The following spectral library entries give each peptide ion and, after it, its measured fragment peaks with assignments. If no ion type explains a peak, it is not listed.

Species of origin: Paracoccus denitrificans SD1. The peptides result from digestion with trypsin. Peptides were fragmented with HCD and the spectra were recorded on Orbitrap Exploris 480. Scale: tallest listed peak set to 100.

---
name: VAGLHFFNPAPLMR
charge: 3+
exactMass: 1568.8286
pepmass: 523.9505
mz: [110.072, 120.081, 141.102, 143.118, 158.092, 169.098, 171.112, 175.119, 183.149, 211.145, 258.651, 285.133, 289.132, 419.243, 435.223, 443.736, 478.276, 499.271, 516.296, 587.335, 597.350, 625.344, 684.390, 772.411, 798.422, 858.464, 868.445, 869.437, 886.456, 945.500]
relInt: [8, 8, 2, 8, 3, 2, 5, 15, 7, 5, 7, 2, 5, 4, 2, 5, 3, 7, 100, 3, 1, 3, 10, 6, 2, 5, 2, 5, 47, 2]
assignment: ["imm. H", "imm. F", "internal-PA-CO", "a2", "y1-NH3", "internal-PA", "b2", "y1", "internal-PL-CO", "internal-PL", "y4 2+", "internal-HF", "y2-NH3", "y3", "b8-NH3 2+", "b8 2+", "b5", "y4-NH3", "y4", "y5", "a6", "b6", "y6", "b7", "y7", "a8", "b8-H2O", "b8-NH3", "b8", "y8"]
Probability correct: 0.99

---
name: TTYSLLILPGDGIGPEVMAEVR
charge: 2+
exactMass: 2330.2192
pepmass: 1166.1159
mz: [175.119, 227.176, 274.187, 314.205, 343.159, 427.291, 435.188, 453.201, 477.270, 548.271, 566.283, 651.373, 661.355, 679.365, 713.853, 764.455, 770.391, 774.437, 792.449, 887.528, 930.470, 987.493, 1157.600, 1272.634, 1329.645, 1408.679, 1426.699, 1539.787, 1652.858, 1765.948]
relInt: [4, 2, 2, 2, 1, 1, 1, 1, 2, 7, 2, 1, 13, 12, 4, 2, 2, 9, 7, 2, 2, 8, 17, 1, 5, 2, 100, 30, 12, 5]
assignment: ["y1", "internal-LL", "y2", "internal-SLL", "internal-GDGI", "internal-SLLI", "b4-H2O", "b4", "internal-YSLL", "b5-H2O", "b5", "a6", "b6-H2O", "b6", "y14 2+", "a7", "y15 2+", "b7-H2O", "b7", "b8-H2O", "y8", "y9", "y11", "y12", "y13", "y14-H2O", "y14", "y15", "y16", "y17"]
Probability correct: 0.99

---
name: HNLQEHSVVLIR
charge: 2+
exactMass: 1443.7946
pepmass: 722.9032
mz: [101.071, 110.072, 157.109, 175.119, 187.107, 224.115, 235.082, 252.109, 288.203, 347.182, 365.193, 401.287, 493.252, 500.356, 522.764, 579.306, 597.352, 599.428, 622.295, 654.375, 686.456, 713.904, 714.394, 759.357, 823.515, 952.556, 1044.523, 1063.581, 1080.614, 1157.597, 1193.700, 1270.687, 1307.745]
relInt: [4, 100, 4, 32, 14, 6, 11, 80, 5, 24, 20, 11, 14, 8, 7, 5, 7, 5, 16, 55, 24, 17, 51, 6, 36, 31, 5, 4, 42, 5, 57, 4, 27]
assignment: ["imm. Q", "imm. H", "y1-H2O", "y1", "internal-SV", "a2", "b2-NH3", "b2", "y2", "b3-H2O", "b3", "y3", "b4", "y4", "b9 2+", "b10 2+", "y10 2+", "y5", "b5", "y11 2+", "y6", "prec-H2O 2+", "prec-NH3 2+", "b6", "y7", "y8", "b9", "y9-NH3", "y9", "b10", "y10", "b11", "y11"]
Probability correct: 0.99

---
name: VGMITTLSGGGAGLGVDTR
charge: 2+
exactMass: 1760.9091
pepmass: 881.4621
mz: [157.097, 175.119, 197.128, 215.139, 276.166, 288.137, 302.152, 373.227, 391.194, 401.222, 403.200, 484.258, 502.269, 547.283, 585.305, 603.318, 660.369, 698.391, 717.388, 788.422, 845.448, 902.468, 959.490, 1028.515, 1046.522, 1159.607, 1242.638, 1260.655, 1361.703, 1474.781]
relInt: [3, 9, 3, 5, 61, 38, 3, 14, 8, 9, 4, 7, 5, 12, 12, 5, 3, 6, 16, 7, 12, 17, 58, 4, 100, 30, 3, 32, 42, 4]
assignment: ["b2", "y1", "internal-IT-H2O", "internal-IT", "y2", "b3", "internal-GMI", "a4", "y3", "b4", "internal-GMIT", "b5-H2O", "b5", "y5", "b6-H2O", "b6", "y6", "b7-H2O", "y7", "y8", "y9", "y10", "y11", "y12-H2O", "y12", "y13", "y14-H2O", "y14", "y15", "y16"]
Probability correct: 0.99

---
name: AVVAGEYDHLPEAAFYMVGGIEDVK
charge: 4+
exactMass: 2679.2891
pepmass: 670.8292
mz: [219.112, 228.134, 246.181, 270.181, 283.143, 298.139, 300.155, 311.137, 341.218, 361.208, 490.250, 603.334, 641.310, 660.357, 676.827, 712.343, 717.377, 785.879, 816.445, 947.486, 1055.510, 1110.549, 1352.647, 1423.691, 1570.745]
relInt: [4, 3, 16, 22, 7, 5, 3, 8, 6, 8, 8, 4, 12, 22, 24, 14, 100, 4, 46, 23, 11, 9, 5, 16, 7]
assignment: ["internal-AF", "internal-VAG", "y2", "b3", "internal-FY-CO", "internal-PEA", "internal-GIE", "internal-FY", "b4", "y3", "y4", "y5", "b12 2+", "y6", "b13 2+", "b14 2+", "y7", "b15 2+", "y8", "y9", "b10", "y10", "b13", "b14", "b15"]
Probability correct: 0.99